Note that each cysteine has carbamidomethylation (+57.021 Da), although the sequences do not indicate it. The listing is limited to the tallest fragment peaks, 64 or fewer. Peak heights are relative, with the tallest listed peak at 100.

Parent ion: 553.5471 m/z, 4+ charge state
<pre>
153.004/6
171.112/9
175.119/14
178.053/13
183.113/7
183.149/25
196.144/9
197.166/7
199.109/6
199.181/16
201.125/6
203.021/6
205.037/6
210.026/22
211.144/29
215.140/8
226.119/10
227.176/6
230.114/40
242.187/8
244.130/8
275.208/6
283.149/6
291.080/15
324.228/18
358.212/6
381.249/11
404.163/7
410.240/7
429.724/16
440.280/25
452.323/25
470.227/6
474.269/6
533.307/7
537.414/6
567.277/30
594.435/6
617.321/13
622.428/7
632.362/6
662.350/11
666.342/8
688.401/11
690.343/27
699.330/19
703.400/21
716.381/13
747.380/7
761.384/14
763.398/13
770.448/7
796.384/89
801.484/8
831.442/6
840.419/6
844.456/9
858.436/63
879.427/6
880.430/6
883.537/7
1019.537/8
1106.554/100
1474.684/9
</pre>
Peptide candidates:
1) KIPLLGPTLEDHTPPEDKPN, 0.90
Modifications: none
Monoisotopic mass: 2210.1583 Da
Error: +0.4 ppm
Explained intensity: 30%
Bonds covered: 7 of 19
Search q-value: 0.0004
From protein: Cytochrome b-c1 complex subunit 10, mitochondrial (QCR10, P37299)
Precursor neutral mass: 2210.159 Da
Fragment ions: y2 230.114, b2 242.187, internal-IPL 324.228, y3 358.212, internal-PLLG 381.249, b4 452.323, internal-PEDK 470.227, internal-PPEDK 567.277, a6 594.435, b6 622.428, y6 699.330, y7 796.384, y8-H2O 879.427, y16(2+) 880.430, y13-H2O 1474.684

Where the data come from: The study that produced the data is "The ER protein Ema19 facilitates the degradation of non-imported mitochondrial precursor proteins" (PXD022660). Species listed for the study: Chlamydomonas reinhardtii and Saccharomyces cerevisiae. The study asks how the ER membrane protein Ema19 affects the fate of mitochondrial precursor proteins that fail to be imported in yeast. Experimental condition: material: cell lysate; medium: full medium with 2% glucose; extract: GFP-Trap co-immunoprecipitation, on-bead tryptic digest. enzyme=trypsin. The spectra were recorded on Q Exactive HF. Fragment peaks have been charge-reduced to 1+ wherever their charge could be determined.